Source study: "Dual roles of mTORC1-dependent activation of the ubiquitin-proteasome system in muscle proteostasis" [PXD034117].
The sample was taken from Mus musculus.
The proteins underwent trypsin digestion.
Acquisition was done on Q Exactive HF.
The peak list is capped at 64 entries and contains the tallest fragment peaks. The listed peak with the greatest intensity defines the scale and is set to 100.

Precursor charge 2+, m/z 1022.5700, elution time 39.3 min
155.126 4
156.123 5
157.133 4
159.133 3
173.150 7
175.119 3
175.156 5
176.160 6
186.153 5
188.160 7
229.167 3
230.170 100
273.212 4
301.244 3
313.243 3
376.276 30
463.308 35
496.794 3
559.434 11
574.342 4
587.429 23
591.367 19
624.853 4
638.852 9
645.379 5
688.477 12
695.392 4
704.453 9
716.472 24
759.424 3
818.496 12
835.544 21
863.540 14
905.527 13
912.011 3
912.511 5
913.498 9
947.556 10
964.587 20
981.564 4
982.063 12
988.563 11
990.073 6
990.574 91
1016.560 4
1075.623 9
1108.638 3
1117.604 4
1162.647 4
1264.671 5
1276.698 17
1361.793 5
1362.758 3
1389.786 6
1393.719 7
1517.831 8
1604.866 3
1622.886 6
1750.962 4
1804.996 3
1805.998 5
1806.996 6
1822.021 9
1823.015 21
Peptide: (tmt)-K(tmt)EFEM(ox)SNLQSK(tmt)
Confidence: high, 90%
Modified residues: a TMT 6/10/11-plex tag on the N-terminus, a TMT 6/10/11-plex tag on K1, oxidation on M5 and a TMT 6/10/11-plex tag on K11 | Chemical formula: C81[13C]12H153N18[15N]3O27S | Calculated monoisotopic mass: 2043.1279 Da | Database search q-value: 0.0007 | Neutral mass: 2043.125 Da
Identified fragments:
mz,ion
376.276,y1
463.308,y2
591.367,y3
704.453,y4
818.496,y5
905.527,y6
587.429,b1
716.472,b2
863.540,b3
574.342,y3-NH3
988.563,y7-CH4SO
1117.604,y8-CH4SO
1264.671,y9-CH4SO
1393.719,y10-CH4SO
1075.623,b5-CH4SO
1162.647,b6-CH4SO
1276.698,b7-CH4SO
1389.786,b8-CH4SO
1517.831,b9-CH4SO
1604.866,b10-CH4SO
559.434,a1
688.477,a2
835.544,a3
990.574,parent-CH4SO++
230.170,cleaved tag